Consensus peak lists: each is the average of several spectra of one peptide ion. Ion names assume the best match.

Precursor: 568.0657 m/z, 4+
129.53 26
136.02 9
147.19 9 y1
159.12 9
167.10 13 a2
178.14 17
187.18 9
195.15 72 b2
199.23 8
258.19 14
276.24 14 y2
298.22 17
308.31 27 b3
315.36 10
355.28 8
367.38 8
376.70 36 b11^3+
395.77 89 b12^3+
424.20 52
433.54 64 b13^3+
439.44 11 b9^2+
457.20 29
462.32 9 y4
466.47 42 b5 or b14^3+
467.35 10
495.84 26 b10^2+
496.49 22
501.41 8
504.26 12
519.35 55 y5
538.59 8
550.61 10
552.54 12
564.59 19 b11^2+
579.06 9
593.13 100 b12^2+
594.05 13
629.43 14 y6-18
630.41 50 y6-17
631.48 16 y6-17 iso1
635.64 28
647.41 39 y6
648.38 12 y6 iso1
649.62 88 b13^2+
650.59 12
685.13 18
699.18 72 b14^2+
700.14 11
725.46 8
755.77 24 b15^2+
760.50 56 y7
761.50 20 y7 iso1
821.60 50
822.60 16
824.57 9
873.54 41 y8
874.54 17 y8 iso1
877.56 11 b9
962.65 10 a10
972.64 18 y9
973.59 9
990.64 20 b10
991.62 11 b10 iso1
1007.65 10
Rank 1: GHISASARPLHGLVLLQGGEEK 0.99
Modified residues: none
Formula: C99H165N31O30
Calculated monoisotopic mass: 2268.2339 Da
Matched intensity: 69%

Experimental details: The biological source of the sample is Zea mays. Which fragmentation method? HCD. Fragments were measured at unit resolution, so match them within 0.5 m/z.